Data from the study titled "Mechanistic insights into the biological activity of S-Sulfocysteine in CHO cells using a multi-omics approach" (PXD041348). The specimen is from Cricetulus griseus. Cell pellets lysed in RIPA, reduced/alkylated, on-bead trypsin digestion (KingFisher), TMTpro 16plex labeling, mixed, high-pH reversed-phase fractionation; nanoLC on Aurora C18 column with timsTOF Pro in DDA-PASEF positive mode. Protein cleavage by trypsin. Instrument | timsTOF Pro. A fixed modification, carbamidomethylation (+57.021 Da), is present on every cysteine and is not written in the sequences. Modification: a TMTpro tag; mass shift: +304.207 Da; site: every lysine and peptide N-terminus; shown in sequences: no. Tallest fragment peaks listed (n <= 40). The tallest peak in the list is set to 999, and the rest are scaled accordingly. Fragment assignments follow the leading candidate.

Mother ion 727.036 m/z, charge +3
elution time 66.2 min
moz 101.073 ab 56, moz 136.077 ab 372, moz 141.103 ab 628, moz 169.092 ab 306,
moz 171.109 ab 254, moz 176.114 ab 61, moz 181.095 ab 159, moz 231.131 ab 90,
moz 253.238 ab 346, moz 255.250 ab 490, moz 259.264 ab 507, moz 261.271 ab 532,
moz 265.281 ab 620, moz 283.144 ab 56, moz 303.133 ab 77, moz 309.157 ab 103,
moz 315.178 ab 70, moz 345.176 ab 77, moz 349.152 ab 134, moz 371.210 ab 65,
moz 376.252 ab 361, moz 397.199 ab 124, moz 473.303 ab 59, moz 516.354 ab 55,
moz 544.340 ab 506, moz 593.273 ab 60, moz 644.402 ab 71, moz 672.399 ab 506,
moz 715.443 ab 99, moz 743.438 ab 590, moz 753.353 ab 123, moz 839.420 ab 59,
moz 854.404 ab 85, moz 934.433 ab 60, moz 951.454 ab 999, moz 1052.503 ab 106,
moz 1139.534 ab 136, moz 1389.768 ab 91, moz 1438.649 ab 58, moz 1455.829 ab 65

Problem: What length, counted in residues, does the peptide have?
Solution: Residue count: 18.

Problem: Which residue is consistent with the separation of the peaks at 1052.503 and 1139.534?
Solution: A difference of 87.031 is observed; it matches serine (S), residue mass 87.032.

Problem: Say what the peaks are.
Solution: 753.353 is y6, 854.404 is y7, 951.454 is y8, 1052.503 is y9, 1139.534 is y10, 376.252 is b1, 473.303 is b2, 544.340 is b3, 672.399 is b4, 743.438 is b5, 934.433 is y8-NH3, 644.402 is a4, 715.443 is a5, 136.077 is immonium Y

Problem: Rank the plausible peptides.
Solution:
* APAQAPAESTPTYETGQR - 99%

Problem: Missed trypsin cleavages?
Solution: None present.